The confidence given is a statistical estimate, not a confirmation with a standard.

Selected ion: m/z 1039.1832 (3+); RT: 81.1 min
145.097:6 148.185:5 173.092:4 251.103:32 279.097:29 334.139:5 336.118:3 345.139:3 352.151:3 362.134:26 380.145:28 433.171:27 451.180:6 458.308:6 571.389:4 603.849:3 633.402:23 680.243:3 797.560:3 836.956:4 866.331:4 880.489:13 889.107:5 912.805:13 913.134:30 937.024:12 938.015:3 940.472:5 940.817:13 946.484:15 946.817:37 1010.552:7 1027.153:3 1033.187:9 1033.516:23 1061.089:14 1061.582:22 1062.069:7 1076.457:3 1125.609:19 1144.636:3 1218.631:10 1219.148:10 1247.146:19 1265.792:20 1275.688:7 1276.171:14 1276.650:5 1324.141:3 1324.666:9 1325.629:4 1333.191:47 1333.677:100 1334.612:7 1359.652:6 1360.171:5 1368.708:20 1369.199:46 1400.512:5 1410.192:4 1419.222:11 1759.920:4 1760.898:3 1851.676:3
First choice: DYTAN(deam)GGWETFLSYEDPKQDILIGLLR, probability 80%
Neutral mass: 3114.528 Da
Interpreted peaks:
* 1333.191 = y_23 2+
* 1369.199 = y_24 2+ 13C
* 946.817 = y_25 3+ 13C
* 251.103 = a_2
* 913.134 = y_24 3+ 13C
* 279.097 = b_2
* 380.145 = b_3
* 433.171 = b_4-H2O
* 362.134 = b_3-H2O
* 1033.516 = precursor-NH3 3+
* 633.402 = y_11 2+
* 1061.582 = y_18 2+ 13C
* 1368.708 = y_24 2+
* 1265.792 = y_11
* 1247.146 = y_21 2+
* 1125.609 = y_19 2+
* 946.484 = y_25 3+
* 1061.089 = y_18 2+
* 880.489 = y_15 2+
* 912.805 = y_24 3+
* 937.024 = y_16 2+
* 1419.222 = y_25 2+
* 1218.631 = y_20 2+
* 1033.187 = precursor-H2O 3+
* 1324.666 = y_23-NH3 2+
* 1275.688 = y_22 2+
* 1010.552 = y_17 2+
* 458.308 = y_4
* 145.097 = internal TA-CO
* 451.180 = b_4
* 1360.171 = y_24-NH3 2+
* 173.092 = internal TA
* 866.331 = b_8
* 1410.192 = y_25-H2O 2+
* 571.389 = y_5
* 836.956 = y_14 2+
* 352.151 = a_3
* 345.139 = internal TAN(deam)G
* 680.243 = b_7
* 797.560 = y_7

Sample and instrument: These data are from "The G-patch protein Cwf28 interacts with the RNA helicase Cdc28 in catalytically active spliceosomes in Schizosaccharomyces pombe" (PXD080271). Source organism: Schizosaccharomyces pombe. Conditions of this sample: strain: h- cwf28-TAP::KanMX4; genotype: Cwf28 C-terminally TAP-tagged; material: tandem affinity purification eluate from cells; treatment: bait: Cwf28-TAP; medium: YE + 5S, 32 °C; extract: tandem affinity purification, tryptic digest. The digest was prepared with trypsin. Data were collected with HCD fragmentation on LTQ Orbitrap Elite.